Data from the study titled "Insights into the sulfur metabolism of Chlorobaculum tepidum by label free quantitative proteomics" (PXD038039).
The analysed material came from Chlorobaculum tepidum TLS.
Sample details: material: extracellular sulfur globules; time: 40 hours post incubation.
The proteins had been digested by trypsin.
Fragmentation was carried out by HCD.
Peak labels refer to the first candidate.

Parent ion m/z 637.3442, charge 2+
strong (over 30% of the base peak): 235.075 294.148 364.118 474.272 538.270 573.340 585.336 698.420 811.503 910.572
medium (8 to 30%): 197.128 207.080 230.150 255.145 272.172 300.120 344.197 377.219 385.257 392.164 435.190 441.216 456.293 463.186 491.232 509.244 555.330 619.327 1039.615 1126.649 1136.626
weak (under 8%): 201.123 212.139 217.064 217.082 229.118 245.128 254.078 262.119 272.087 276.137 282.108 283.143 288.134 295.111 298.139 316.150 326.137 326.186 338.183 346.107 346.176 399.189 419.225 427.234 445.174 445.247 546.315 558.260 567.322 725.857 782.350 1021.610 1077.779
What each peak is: 272.172 (y2 +PR); 385.257 (y3 +L); 456.293 (y4 +A); 585.336 (y5 +E); 698.420 (y6 +L); 811.503 (y7 +L); 910.572 (y8 +V); 1039.615 (y9 +E); 1126.649 (y10 +S); 235.075 (b2 +M[Oxidation]S); 364.118 (b3 +E); 463.186 (b4 +V); 255.145 (y2-NH3); 567.322 (y5-H2O); 1021.610 (y9-H2O); 217.064 (b2-H2O); 300.120 (b3-CH4SO); 346.107 (b3-H2O); 399.189 (b4-CH4SO); 445.174 (b4-H2O); 558.260 (b5-H2O); 207.080 (a2); 435.190 (a4); 201.123 (int EV-CO); 217.082 (int SE); 229.118 (int EV); 298.139 (int SEV-H2O); 316.150 (int SEV)
First choice: M[Oxidation]SEVLLEALPR
Confidence: 99%
Monoisotopic mass: 1272.6748 Da; Precursor mass error: -0.7 ppm; Bond coverage: 9 of 10; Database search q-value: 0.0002; Measured neutral mass: 1272.674 Da; Residues whose order the peaks leave open: P10-R11